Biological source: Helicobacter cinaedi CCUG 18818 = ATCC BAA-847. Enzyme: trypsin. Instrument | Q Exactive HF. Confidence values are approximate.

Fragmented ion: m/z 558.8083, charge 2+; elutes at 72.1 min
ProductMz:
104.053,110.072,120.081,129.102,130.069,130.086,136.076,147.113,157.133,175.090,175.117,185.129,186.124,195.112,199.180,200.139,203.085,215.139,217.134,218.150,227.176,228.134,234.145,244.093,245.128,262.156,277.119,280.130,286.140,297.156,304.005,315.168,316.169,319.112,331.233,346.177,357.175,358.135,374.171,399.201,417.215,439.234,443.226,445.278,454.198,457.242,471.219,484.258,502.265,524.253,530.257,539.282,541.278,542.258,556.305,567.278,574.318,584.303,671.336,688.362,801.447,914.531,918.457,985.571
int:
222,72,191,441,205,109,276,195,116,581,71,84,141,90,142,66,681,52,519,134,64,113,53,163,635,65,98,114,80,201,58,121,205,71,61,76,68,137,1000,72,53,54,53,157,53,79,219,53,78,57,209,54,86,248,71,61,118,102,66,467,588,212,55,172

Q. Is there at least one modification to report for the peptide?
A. Modifications to report: none.

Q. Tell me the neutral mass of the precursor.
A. 1115.602 Da; that is (m/z − 1.00728) times 2.

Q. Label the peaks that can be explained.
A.
y1 +K: 147.113
y2 +A: 218.150
y3 +I: 331.233
y4 +N: 445.278
y5 +E: 574.318
y6 +N: 688.362
y7 +L: 801.447
y8 +I: 914.531
y9 +A: 985.571
b2 +MA: 203.085
b3 +I: 316.169
y1-H2O: 129.102
y1-NH3: 130.086
y2-H2O: 200.139
y5-H2O: 556.305
y6-NH3: 671.336
a2: 175.090
internal LNE: 357.175
internal NEN: 358.135
internal LNEN: 471.219
M immonium: 104.053

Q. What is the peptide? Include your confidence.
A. MAILNENIAK - 0.99